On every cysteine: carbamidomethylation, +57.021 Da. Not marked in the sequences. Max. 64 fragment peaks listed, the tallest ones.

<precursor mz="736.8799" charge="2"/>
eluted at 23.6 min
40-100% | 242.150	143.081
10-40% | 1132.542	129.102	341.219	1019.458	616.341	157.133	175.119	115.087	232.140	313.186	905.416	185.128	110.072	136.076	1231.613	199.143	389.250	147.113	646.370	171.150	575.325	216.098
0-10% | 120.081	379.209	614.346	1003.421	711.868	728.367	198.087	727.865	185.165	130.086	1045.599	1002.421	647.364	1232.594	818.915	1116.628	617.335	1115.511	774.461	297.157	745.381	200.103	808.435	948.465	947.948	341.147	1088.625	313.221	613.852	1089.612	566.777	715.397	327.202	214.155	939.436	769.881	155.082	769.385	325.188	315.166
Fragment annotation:
- 175.119: y(1) +R
- 616.341: y(5)
- 745.381: y(6) +E
- 905.416: y(7) +C
- 1019.458: y(8) +N
- 1132.542: y(9) +L
- 566.777: y(9)^2+
- 1231.613: y(10) +V
- 143.081: b(1) +[Carbamyl]-V
- 242.150: b(2) +V
- 341.219: b(3) +V
- 1002.421: y(8)-NH3
- 1115.511: y(9)-NH3
- 115.087: a(1)
- 214.155: a(2)
- 313.221: a(3)
- 171.150: VV-CO internal
- 199.143: VV internal
- 313.186: PSK internal
- 327.202: VLN internal
- 1003.421: y(8)-NH3 13C
Proposed sequence: [Carbamyl]-VVVLNCEPSKER 0.99
PTMs: carbamylation on the N-terminus; Formula: C61H105N19O21S; Mass error: -0.0 ppm; Cleavages seen: 8 of 11; Source protein: Protein RRP5 homolog (PDCD11, Q14690); Species: Homo sapiens

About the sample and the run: Species of origin: Homo sapiens. Sample conditions: material: lung tissue; clinical group: lung squamous cell carcinoma tumor; method: label-free LC-MS/MS, Q Exactive, basic reversed-phase fractionation; fraction: bRPLC fraction 08. Peptides were generated by digestion with trypsin. Ions fragmented via HCD.